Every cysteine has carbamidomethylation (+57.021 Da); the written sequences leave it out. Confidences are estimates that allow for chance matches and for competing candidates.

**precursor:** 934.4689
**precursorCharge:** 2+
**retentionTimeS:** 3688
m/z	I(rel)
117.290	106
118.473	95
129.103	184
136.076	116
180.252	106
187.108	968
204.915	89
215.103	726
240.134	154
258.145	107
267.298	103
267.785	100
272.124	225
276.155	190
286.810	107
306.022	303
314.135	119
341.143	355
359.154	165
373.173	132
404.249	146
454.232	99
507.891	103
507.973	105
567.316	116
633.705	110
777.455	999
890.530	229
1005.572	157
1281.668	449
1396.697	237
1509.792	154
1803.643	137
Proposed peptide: DVGSLDFEDLPLYKEK (very strong)
Elemental formula: C85H130N18O29
Explained intensity: 77%
Backbone bonds with an ion: 11 of 15
Protein: Lysophospholipase D GDPD3 (GDPD3, Q7L5L3)
Protein positions: 99-114
Organism: Homo sapiens
Precursor neutral mass: 1866.923 Da
Explained peaks: 777.455 y6, 187.108 a2, 215.103 b2, 1281.668 y10, 341.143 b4-H2O, 1396.697 y11, 890.530 y7, 272.124 b3, 276.155 y2, 129.103 y1-H2O, 359.154 b4, 1005.572 y8, 1509.792 y12, 404.249 y3, 373.173 int. GSLD, 567.316 y4, 136.076 Imm-Y, 258.145 y2-H2O, 454.232 b5-H2O

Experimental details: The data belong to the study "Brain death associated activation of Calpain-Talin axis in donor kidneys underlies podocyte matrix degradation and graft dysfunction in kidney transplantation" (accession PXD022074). The sample originates from Homo sapiens. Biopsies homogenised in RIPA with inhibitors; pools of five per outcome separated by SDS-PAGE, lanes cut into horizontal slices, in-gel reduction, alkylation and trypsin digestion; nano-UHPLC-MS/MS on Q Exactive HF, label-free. Experimental condition: run type: fraction series; material: kidney cortex biopsy, pooled; fraction: gel slice 17. Proteolytic enzyme: trypsin. Mass spectrometer: Q Exactive HF.